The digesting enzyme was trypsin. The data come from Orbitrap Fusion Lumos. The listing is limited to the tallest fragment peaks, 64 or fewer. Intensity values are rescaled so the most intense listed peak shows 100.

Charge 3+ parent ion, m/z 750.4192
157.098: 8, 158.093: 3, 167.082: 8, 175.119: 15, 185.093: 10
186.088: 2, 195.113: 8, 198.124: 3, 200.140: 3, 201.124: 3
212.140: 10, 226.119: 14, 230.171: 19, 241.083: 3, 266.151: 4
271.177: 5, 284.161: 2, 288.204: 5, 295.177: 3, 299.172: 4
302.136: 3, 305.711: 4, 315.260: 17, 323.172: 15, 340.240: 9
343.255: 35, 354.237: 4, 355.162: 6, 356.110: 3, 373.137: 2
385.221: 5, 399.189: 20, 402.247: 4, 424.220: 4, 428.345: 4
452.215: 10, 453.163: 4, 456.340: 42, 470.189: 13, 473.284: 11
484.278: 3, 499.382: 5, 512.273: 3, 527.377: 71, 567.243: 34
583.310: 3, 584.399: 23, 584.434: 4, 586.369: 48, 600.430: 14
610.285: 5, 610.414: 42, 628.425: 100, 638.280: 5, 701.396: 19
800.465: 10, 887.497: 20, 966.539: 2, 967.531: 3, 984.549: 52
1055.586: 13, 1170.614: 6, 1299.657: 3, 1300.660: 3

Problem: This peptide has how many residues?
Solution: A total of 19 residues.

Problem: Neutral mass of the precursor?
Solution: Using (m/z − 1.00728) × 3, the mass is 2248.236 Da.

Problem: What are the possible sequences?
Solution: [TMT6plex]-ILATPPQEDAPSVDIANIR
Posterior probability: 99%

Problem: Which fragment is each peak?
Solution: 157.098 = internal-PS-28, 158.093 = y1-17, 167.082 = internal-PS-18, 175.119 = y1, 185.093 = internal-PS, 186.088 = internal-AN, 195.113 = internal-PP, 198.124 = internal-PQ-28, 226.119 = internal-PQ, 230.171 = whole tag, 266.151 = internal-PSV-18, 271.177 = y2-17, 284.161 = internal-PSV, 288.204 = y2, 299.172 = internal-IAN, 302.136 = internal-SVD, 315.260 = a1, 323.172 = internal-PPQ, 343.255 = b1, 355.162 = internal-PQE, 373.137 = internal-QED, 385.221 = y3-17, 399.189 = internal-PSVD, 402.247 = y3, 424.220 = internal-TPPQ, 428.345 = a2, 452.215 = internal-PPQE, 456.340 = b2, 470.189 = internal-PQED, 473.284 = y4, 499.382 = a3, 512.273 = internal-PSVDI, 527.377 = b3, 567.243 = internal-PPQED, 583.310 = internal-PSVDIA, 586.369 = y5, 600.430 = a4, 610.414 = b4-18, 628.425 = b4, 638.280 = internal-PPQEDA, 701.396 = y6, 800.465 = y7, 887.497 = y8, 966.539 = y9-18, 967.531 = y9-17, 984.549 = y9, 1055.586 = y10, 1170.614 = y11, 1299.657 = y12, 1300.660 = y12+i

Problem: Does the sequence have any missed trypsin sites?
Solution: No.

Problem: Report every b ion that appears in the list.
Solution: b1, b2, b3 and b4.

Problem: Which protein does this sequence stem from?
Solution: Transketolase (Tkt, P40142), residues 284 to 302.